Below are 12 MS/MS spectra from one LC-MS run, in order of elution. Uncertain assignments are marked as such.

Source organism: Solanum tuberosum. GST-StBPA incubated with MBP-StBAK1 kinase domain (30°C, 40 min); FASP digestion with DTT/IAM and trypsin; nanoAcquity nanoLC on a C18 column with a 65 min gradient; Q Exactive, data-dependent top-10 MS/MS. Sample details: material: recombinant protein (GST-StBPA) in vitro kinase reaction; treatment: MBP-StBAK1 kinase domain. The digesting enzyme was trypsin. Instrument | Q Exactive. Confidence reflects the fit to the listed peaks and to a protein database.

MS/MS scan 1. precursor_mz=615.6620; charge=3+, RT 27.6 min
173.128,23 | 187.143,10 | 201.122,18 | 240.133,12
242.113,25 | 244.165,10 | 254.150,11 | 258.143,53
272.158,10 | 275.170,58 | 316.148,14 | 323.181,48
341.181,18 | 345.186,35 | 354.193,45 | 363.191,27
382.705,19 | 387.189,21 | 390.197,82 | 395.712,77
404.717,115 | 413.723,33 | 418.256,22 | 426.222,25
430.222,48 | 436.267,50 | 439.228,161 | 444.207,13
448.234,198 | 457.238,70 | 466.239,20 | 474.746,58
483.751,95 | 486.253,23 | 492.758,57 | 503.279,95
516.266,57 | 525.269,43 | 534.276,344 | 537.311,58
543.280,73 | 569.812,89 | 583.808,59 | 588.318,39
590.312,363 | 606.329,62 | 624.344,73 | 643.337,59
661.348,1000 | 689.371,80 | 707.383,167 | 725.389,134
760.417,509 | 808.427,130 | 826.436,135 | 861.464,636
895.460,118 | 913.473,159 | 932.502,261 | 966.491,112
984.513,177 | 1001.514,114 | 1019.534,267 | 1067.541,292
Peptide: (+57.02)-HKITSTTSATVASLDQK
Posterior probability: 35%
Runners-up: HK(+57.02)ITSTTSATVASLDQK, probability 25%; H(+57.02)KITSTTSATVASLDQK, probability 15%
Assignments, assuming the first:
173.128 → int. TV-28
201.122 → int. TV
254.150 → int. ATV-18
258.143 → y2-17
272.158 → int. ATV
275.170 → y2
316.148 → int. SLD
323.181 → b2
354.193 → b6-18^2
390.197 → y3
404.717 → b7-18^2
413.723 → b7^2
418.256 → b3-18
436.267 → b3
444.207 → int. SLDQ
448.234 → b8-18^2
457.238 → b8^2
483.751 → b9-18^2
486.253 → y4-17
492.758 → b9^2
503.279 → y4
534.276 → b10-18^2
537.311 → b4
543.280 → b10^2
583.808 → b11-18^2
590.312 → y5
606.329 → b5-18
624.344 → b5
643.337 → y6-18
661.348 → y6
707.383 → b6-18
725.389 → b6
760.417 → y7
808.427 → b7-18
826.436 → b7
861.464 → y8
895.460 → b8-18
913.473 → b8
932.502 → y9
966.491 → b9-18
984.513 → b9
1001.514 → y10-18
1019.534 → y10
1067.541 → b10-18

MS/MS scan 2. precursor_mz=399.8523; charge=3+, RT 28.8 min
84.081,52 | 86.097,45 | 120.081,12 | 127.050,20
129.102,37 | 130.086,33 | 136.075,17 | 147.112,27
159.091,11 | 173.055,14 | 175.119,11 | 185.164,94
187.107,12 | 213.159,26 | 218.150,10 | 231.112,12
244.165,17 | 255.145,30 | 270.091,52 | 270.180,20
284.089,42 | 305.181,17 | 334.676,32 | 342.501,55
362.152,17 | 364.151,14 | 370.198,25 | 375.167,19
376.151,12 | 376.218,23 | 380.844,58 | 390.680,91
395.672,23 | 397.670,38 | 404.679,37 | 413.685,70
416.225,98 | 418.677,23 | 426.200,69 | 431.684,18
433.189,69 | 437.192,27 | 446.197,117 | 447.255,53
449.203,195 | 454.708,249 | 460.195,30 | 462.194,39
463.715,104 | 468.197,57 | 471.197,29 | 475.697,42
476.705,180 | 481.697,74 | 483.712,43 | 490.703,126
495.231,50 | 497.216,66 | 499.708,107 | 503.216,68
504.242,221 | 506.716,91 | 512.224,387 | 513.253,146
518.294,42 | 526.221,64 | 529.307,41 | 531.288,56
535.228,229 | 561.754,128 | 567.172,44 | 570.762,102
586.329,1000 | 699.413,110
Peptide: GDVQELAAASAK with a calcium ion in place of two protons (+37.947 Da) (unlocalised)
Posterior probability: 90%
Assignments:
84.081 → imm K-17
86.097 → imm L/I
129.102 → y1-18
130.086 → y1-17
147.112 → y1
173.055 → b2
218.150 → y2
305.181 → y3
342.501 → y10^3
376.218 → y4
380.844 → y11^3
390.680 → y8-18^2
447.255 → y5
454.708 → y9-18^2
463.715 → y9^2
504.242 → y10-18^2
513.253 → y10^2
518.294 → y6
561.754 → y11-18^2
567.172 → b5
570.762 → y11^2

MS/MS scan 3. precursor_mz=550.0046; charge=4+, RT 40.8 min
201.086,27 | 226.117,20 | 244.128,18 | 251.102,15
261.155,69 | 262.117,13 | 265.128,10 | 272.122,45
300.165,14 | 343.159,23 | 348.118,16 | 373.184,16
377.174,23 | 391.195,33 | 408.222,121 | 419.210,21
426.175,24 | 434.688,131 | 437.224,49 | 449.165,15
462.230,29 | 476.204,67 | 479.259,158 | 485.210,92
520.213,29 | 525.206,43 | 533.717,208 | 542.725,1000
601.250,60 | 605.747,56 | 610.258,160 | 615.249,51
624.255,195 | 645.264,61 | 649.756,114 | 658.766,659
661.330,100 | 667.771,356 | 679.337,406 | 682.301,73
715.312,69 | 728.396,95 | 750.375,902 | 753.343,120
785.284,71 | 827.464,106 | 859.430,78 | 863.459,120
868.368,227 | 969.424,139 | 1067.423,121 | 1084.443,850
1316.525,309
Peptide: (+57.02)-NKHMNADTDYSIAEAAFNK
Posterior probability: 35%
Runners-up: NK(+57.02)HMNADTDYSIAEAAFNK, probability 25%; NKH(+57.02)MNADTDYSIAEAAFNK, probability 10%
Assignments, assuming the first:
201.086 → int. AE
244.128 → y2-17
251.102 → int. YS
261.155 → y2
262.117 → int. FN
272.122 → int. AEA
300.165 → b2
343.159 → int. AEAA
377.174 → b6^2
391.195 → y3-17
408.222 → y3
419.210 → b3-18
426.175 → b7-17^2
434.688 → b7^2
437.224 → b3
462.230 → y4-17
476.204 → b8-18^2
479.259 → y4
485.210 → b8^2
533.717 → b9-18^2
542.725 → b9^2
615.249 → b10-18^2
624.255 → b10^2
658.766 → b11-18^2
661.330 → y6-18
667.771 → b11^2
679.337 → y6
682.301 → b5
715.312 → b12-18^2
750.375 → y7
753.343 → b6
863.459 → y8
868.368 → b7
969.424 → b8
1067.423 → b9-17
1084.443 → b9
1316.525 → b11-18

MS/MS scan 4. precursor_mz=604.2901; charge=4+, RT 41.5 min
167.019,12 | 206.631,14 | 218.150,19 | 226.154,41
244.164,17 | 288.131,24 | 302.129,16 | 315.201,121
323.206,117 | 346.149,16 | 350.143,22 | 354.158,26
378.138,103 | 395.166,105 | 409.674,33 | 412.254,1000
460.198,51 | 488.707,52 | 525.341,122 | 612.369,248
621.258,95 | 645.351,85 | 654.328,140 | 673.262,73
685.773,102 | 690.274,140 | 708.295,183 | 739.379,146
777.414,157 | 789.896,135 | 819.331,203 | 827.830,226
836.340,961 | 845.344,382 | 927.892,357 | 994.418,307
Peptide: QEHPESQTGIEESTNLSLPPKA, carrying a sodium ion in place of a proton (+21.982 Da) at an undetermined site
Posterior probability: 90%
Source protein: Nucleic acid binding protein (LOC102601596, M1CKN2)
Assignments:
206.631 → y4^2
218.150 → y2
226.154 → int. PK
302.129 → b5-18^2
315.201 → y3
323.206 → int. PPK
378.138 → b3-17
395.166 → b3
409.674 → b7-18^2
412.254 → y4
460.198 → b8-18^2
488.707 → b9-18^2
525.341 → y5
612.369 → y6
621.258 → b5
654.328 → y12^2
685.773 → b12-17^2
690.274 → b6-18
708.295 → b6
739.379 → y14^2
789.896 → y15^2
819.331 → b7-17
836.340 → b7
845.344 → b15^2
994.418 → b9

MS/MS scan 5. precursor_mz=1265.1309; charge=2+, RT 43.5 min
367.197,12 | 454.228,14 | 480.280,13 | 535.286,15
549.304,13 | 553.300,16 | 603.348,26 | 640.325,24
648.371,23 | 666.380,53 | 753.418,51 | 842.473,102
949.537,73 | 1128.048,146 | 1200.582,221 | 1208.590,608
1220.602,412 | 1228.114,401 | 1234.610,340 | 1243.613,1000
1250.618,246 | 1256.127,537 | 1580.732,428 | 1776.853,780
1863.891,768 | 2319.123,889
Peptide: LPPTASVSPVPTESTNAPAAGSAIQK and a calcium ion in place of two protons (+37.947 Da), position not fixed by the fragments
Posterior probability: 40%
Assignments:
367.197 → int. PPTA
454.228 → int. PPTAS
480.280 → b5
549.304 → b6-18
553.300 → int. PPTASV
603.348 → y6
648.371 → b7-18
666.380 → b7
753.418 → b8
842.473 → y9
949.537 → b10
1208.590 → y25^2
1256.127 → precursor-18^2
1580.732 → y16
1776.853 → y18
1863.891 → y19
2319.123 → y24

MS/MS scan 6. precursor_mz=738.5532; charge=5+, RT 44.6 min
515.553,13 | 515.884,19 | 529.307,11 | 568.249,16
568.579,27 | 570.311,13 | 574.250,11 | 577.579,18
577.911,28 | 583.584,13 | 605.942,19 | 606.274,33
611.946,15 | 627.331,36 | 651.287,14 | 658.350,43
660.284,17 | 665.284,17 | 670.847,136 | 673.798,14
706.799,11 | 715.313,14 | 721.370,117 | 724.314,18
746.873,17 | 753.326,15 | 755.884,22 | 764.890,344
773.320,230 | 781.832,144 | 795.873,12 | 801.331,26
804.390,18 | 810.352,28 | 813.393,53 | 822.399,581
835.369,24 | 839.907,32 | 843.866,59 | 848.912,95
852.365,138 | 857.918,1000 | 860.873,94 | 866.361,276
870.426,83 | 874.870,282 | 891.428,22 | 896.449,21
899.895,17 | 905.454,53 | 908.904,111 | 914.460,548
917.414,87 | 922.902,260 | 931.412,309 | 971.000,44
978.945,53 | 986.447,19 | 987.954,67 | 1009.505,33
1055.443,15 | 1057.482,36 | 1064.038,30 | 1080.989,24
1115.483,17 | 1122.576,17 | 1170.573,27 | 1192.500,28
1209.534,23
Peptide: QDFNH(+57.02)VHHHHTDWIIADSTSNIRPDELSGPR
Posterior probability: 15%
Runners-up: QDFNHVH(+57.02)HHHTDWIIADSTSNIRPDELSGPR, probability 15%; QDFNHVHH(+57.02)HHTDWIIADSTSNIRPDELSGPR, probability 15%; (+57.02)-QDFNHVHHHHTDWIIADSTSNIRPDELSGPR, probability 10%
Assignments, assuming the first:
529.307 → y5
570.311 → y10^2
583.584 → b13^3
627.331 → y11^2
658.350 → y6
665.284 → b10-17^2
670.847 → y12^2
673.798 → b10^2
715.313 → b11-18^2
721.370 → y13^2
724.314 → b11^2
755.884 → y14-18^2
764.890 → y14^2
773.320 → b12-17^2
781.832 → b12^2
813.393 → y15-18^2
822.399 → y15^2
848.912 → y16-18^2
857.918 → y16^2
866.361 → b13-17^2
870.426 → y8
874.870 → b13^2
905.454 → y17-18^2
914.460 → y17^2
922.902 → b14-17^2
931.412 → b14^2
971.000 → y18^2
978.945 → b15-18^2
987.954 → b15^2
1009.505 → y9-17
1055.443 → b8-17
1064.038 → y19^2
1080.989 → b17^2
1122.576 → y10-17
1192.500 → b9-17
1209.534 → b9

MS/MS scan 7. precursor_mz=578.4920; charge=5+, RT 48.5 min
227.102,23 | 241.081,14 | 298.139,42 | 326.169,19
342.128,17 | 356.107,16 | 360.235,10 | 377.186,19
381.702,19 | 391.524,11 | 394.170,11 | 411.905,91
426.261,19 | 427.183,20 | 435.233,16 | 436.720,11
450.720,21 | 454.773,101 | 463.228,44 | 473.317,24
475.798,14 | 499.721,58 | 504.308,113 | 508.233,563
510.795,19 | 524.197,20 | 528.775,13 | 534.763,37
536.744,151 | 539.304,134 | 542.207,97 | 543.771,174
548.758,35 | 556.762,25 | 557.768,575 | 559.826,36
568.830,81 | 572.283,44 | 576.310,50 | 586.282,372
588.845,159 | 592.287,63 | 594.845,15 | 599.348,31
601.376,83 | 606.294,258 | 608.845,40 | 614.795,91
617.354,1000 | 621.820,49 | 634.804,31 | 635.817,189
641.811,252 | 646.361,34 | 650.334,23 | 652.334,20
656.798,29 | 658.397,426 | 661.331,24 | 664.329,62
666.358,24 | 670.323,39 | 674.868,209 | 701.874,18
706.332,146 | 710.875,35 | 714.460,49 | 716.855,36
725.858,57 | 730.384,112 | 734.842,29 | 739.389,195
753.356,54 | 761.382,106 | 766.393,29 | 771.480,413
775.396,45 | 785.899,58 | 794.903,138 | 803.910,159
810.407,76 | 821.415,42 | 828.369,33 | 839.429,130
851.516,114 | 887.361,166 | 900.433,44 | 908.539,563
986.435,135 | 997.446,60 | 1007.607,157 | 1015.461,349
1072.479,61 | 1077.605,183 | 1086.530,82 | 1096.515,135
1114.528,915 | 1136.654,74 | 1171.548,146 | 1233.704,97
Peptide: KPQDHFFDVPAEEDPEVHLGQLK(+57.02)R
Posterior probability: 75%
Assignments:
227.102 → int. PE
298.139 → int. PAE
326.169 → int. PEV
342.128 → int. EDP
360.235 → y2
377.186 → b6^2
411.905 → y10^3
427.183 → int. PAEE
450.720 → b7^2
454.773 → y7^2
463.228 → int. PEVH
473.317 → y3
499.721 → b8-17^2
504.308 → y8^2
508.233 → b8^2
542.207 → int. PAEED
548.758 → b9-18^2
557.768 → b9^2
559.826 → y9-18^2
568.830 → y9^2
576.310 → int. PEVHL
601.376 → y4
606.294 → b5
608.845 → y10-17^2
617.354 → y10^2
641.811 → b11^2
658.397 → y5
666.358 → y11-17^2
674.868 → y11^2
706.332 → b12^2
730.384 → y12-18^2
739.389 → y12^2
771.480 → y6
794.903 → y13-18^2
803.910 → y13^2
828.369 → b14^2
839.429 → y14^2
900.433 → b7
908.539 → y7
997.446 → b8-18
1007.607 → y8
1015.461 → b8
1086.530 → a9
1096.515 → b9-18
1114.528 → b9
1136.654 → y9
1233.704 → y10

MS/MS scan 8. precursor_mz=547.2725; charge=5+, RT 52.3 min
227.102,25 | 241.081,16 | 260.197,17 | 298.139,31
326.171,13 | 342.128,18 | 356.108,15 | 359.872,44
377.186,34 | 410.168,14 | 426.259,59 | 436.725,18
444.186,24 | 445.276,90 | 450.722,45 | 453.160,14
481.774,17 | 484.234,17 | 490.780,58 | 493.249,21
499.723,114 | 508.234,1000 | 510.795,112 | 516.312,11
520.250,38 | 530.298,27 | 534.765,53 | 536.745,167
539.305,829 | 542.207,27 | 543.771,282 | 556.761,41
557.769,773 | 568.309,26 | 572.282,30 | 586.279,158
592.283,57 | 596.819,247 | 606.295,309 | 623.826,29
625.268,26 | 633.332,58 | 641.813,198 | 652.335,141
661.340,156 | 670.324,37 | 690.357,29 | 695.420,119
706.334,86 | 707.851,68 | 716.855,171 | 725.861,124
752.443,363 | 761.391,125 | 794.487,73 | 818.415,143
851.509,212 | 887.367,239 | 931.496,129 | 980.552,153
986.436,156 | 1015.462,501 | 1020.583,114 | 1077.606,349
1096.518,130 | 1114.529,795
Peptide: KPQDHFFDVPAEEDPEVH(+57.02)LGQLK
Posterior probability: 65%
Assignments:
227.102 → int. PE
260.197 → y2
298.139 → int. PAE
326.171 → int. PEV
342.128 → int. EDP
359.872 → y9^3
377.186 → b6^2
410.168 → int. FFD
426.259 → y7^2
445.276 → y4
450.722 → b7^2
481.774 → y8-18^2
490.780 → y8^2
493.249 → int. H(+57.02)LGQ
499.723 → b8-17^2
508.234 → b8^2
520.250 → int. PEVH(+57.02)
530.298 → y9-18^2
539.305 → y9^2
542.207 → int. PAEED
557.769 → b9^2
596.819 → y10^2
606.295 → b5
625.268 → int. PQDHF
633.332 → int. PEVH(+57.02)L
641.813 → b11^2
652.335 → y11-18^2
661.340 → y11^2
690.357 → int. PEVH(+57.02)LG
706.334 → b12^2
716.855 → y12-18^2
725.861 → y12^2
752.443 → y6
851.509 → y7
980.552 → y8
1015.462 → b8
1077.606 → y9
1096.518 → b9-18
1114.529 → b9

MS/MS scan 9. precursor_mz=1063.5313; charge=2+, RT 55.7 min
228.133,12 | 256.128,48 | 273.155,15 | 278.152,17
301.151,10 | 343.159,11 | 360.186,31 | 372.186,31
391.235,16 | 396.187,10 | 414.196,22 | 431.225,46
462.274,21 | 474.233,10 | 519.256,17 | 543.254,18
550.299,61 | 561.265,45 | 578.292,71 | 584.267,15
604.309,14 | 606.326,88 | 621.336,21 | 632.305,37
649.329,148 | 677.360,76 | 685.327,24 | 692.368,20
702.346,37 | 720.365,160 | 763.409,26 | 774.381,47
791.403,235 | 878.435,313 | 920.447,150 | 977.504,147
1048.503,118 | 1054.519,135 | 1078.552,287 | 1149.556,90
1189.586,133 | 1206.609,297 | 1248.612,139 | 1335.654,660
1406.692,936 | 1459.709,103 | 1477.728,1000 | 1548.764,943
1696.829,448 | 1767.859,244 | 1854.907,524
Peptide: (+57.02)-SKSAFAAAEQTVSNAGSAIMK
Posterior probability: 40%
Runners-up: SK(+57.02)SAFAAAEQTVSNAGSAIMK, probability 30%
Assignments, assuming the first:
256.128 → b2-17
273.155 → b2
278.152 → y2
301.151 → int. VSN
343.159 → b3-17
360.186 → b3
372.186 → int. VSNA
391.235 → y3
414.196 → b4-17
431.225 → b4
462.274 → y4
550.299 → a5
561.265 → b5-17
578.292 → b5
606.326 → y6
621.336 → a6
632.305 → b6-17
649.329 → b6
677.360 → y7
692.368 → a7
720.365 → b7
763.409 → a8
774.381 → b8-17
791.403 → b8
878.435 → y9
920.447 → b9
977.504 → y10
1048.503 → b10
1054.519 → precursor-18^2
1078.552 → y11
1149.556 → b11
1189.586 → y12-17
1206.609 → y12
1248.612 → b12
1335.654 → b13
1406.692 → y14
1459.709 → y15-18
1477.728 → y15
1548.764 → y16

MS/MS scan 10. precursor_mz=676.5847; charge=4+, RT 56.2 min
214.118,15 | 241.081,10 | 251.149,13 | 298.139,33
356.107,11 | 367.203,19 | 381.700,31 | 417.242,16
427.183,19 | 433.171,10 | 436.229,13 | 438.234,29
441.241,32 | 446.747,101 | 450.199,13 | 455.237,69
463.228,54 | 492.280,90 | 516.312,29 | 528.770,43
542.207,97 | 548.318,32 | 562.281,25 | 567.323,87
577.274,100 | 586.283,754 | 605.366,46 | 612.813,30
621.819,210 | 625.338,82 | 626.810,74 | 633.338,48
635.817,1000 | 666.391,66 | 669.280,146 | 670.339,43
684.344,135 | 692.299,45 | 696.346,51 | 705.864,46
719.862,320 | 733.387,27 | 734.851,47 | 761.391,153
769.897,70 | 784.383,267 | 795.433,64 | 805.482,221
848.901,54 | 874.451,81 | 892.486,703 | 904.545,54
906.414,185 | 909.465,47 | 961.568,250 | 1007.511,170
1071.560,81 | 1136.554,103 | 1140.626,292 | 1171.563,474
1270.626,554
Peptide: RKPQDHFFDVPAEEDPEVHLGQL
Posterior probability: 99%
Precursor mass error: +0.3 ppm
Explained intensity: 72%
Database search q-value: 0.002
Assignments:
251.149 → int. HL
298.139 → int. PAE
381.700 → b6^2
427.183 → int. PAEE
436.229 → int. HLGQ
438.234 → y8-17^2
446.747 → y8^2
455.237 → b7^2
463.228 → int. PEVH
528.770 → b8^2
542.207 → int. PAEED
567.323 → y5
577.274 → b9-18^2
586.283 → b9^2
625.338 → b5
626.810 → b10-18^2
635.817 → b10^2
666.391 → y6
684.344 → b11^2
719.862 → b12^2
784.383 → b13^2
795.433 → y7
848.901 → b14^2
892.486 → y8
906.414 → b15^2
909.465 → b7
1007.511 → y9
1136.554 → y10
1171.563 → b9
1270.626 → b10

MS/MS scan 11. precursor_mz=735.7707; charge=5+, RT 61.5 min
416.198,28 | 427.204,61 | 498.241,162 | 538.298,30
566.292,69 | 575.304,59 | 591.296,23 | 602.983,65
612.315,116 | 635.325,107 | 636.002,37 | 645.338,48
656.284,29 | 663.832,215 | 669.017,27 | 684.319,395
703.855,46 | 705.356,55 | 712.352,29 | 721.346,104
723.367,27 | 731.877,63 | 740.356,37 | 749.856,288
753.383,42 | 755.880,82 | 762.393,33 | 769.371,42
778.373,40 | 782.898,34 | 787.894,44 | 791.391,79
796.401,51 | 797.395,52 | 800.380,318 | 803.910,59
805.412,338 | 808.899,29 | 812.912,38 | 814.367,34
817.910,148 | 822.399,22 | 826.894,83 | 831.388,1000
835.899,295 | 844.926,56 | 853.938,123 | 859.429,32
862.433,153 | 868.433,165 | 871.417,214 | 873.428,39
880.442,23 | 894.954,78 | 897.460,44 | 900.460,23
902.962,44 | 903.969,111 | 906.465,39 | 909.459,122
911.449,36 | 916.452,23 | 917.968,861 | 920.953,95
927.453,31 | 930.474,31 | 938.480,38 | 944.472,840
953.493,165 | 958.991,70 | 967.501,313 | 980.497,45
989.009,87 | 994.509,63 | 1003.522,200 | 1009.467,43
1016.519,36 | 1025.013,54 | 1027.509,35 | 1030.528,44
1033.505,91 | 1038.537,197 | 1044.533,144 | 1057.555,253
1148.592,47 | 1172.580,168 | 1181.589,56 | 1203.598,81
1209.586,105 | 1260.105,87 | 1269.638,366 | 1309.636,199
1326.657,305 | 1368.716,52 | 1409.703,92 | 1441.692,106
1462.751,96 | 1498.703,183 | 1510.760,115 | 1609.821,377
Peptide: VTVEHPDKLEEK(+57.02)FPQVAATGDGPDIIFWAHDR
Posterior probability: 65%
Runners-up: VTVEHPDKLEE(+57.02)KFPQVAATGDGPDIIFWAHDR, probability 10%
Assignments, assuming the first:
416.198 → y6^2
427.204 → y3
498.241 → y4
538.298 → a5
566.292 → b5
612.315 → b15^3
635.325 → y10^2
645.338 → b16^3
663.832 → y11^2
669.017 → b17^3
684.319 → y5
712.352 → int. PDKLEE
721.346 → y12^2
723.367 → b12-17^2
731.877 → b12^2
749.856 → y13^2
778.373 → b7
796.401 → b13-18^2
800.380 → y14^2
805.412 → b13^2
814.367 → y6-17
826.894 → y15-18^2
831.388 → y6
835.899 → y15^2
844.926 → b14-18^2
853.938 → b14^2
871.417 → y16^2
873.428 → b24^3
906.465 → b8
909.459 → b15-17^2
917.968 → b15^2
920.953 → y17^2
927.453 → y7-17
944.472 → y7
958.991 → b16-17^2
967.501 → b16^2
994.509 → b17-17^2
1033.505 → y19^2
1038.537 → b18^2
1057.555 → y8
1148.592 → b10
1172.580 → y9
1203.598 → b22^2
1269.638 → y10
1309.636 → b24^2
1326.657 → y11
1441.692 → y12
1462.751 → b12
1498.703 → y13
1609.821 → b13

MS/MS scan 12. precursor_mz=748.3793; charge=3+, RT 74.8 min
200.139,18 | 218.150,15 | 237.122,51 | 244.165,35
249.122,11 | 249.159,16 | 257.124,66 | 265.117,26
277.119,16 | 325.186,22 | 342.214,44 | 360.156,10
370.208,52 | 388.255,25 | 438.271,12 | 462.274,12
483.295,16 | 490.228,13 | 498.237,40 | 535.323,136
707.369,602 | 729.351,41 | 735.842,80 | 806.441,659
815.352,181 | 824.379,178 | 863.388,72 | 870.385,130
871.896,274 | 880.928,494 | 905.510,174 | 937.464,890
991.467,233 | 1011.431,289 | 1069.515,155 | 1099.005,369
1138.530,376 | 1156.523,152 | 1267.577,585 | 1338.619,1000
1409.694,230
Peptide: AANILLDEEFEAVVGDFGLAK and a sodium ion in place of a proton (+21.982 Da), position not fixed by the fragments
Posterior probability: 90%
Assignments:
200.139 → y2-18
218.150 → y2
249.122 → int. EF-28
257.124 → b3
277.119 → int. EF
342.214 → a4
370.208 → b4
388.255 → y4
483.295 → b5
535.323 → y5
707.369 → y7
806.441 → y8
824.379 → y15^2
880.928 → y16^2
905.510 → y9
937.464 → y17^2
991.467 → b9
1138.530 → b10
1267.577 → b11
1338.619 → b12